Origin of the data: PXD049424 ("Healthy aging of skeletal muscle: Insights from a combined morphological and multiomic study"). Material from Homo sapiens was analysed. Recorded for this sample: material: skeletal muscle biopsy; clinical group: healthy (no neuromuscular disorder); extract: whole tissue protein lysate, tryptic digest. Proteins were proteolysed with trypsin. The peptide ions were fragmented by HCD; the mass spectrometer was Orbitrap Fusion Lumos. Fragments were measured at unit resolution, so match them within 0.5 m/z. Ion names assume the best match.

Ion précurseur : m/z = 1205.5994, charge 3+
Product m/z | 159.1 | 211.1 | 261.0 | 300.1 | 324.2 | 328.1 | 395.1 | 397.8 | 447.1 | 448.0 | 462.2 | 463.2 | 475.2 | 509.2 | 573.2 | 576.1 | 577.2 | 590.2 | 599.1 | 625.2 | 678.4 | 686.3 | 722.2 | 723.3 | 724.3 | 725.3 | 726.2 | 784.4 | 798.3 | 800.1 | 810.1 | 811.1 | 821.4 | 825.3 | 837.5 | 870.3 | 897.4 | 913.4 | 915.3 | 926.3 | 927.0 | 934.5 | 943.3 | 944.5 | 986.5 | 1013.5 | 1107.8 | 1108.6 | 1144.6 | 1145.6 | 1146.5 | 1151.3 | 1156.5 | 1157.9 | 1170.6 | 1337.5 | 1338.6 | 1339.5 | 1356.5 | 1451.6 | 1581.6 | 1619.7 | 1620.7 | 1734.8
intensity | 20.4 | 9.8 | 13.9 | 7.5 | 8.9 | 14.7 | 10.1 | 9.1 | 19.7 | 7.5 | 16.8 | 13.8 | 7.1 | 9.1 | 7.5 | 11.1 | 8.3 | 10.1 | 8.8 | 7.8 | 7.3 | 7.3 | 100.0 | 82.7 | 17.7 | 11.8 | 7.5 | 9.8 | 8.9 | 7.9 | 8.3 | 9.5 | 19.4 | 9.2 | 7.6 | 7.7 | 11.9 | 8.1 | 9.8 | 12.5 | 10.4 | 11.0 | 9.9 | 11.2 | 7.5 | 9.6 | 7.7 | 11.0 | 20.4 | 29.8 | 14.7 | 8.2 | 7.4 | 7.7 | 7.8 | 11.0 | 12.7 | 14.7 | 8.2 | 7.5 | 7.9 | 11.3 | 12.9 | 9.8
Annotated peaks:
y3 462.2
y4 625.2
y5 722.2
y6 821.4
y7 934.5
y9 1144.6
y13^2+ 810.1
b6 599.1
b6^2+ 300.1
b9 943.3
b13^2+ 678.4
b30^2+ 1734.8
b9-NH3 926.3
b13-NH3 1338.6
b14-NH3 1451.6
imm W 159.1
Ranked matches:
1. AVAQDNTENPDLSIIWIDPDDFPLLVPYWEK at M+1 0.50
2. AVAQDNTEN(deam)PDLSIIWIDPDDFPLLVPYWEK 0.30
Observed mass: 3613.776 Da (M+1 peak)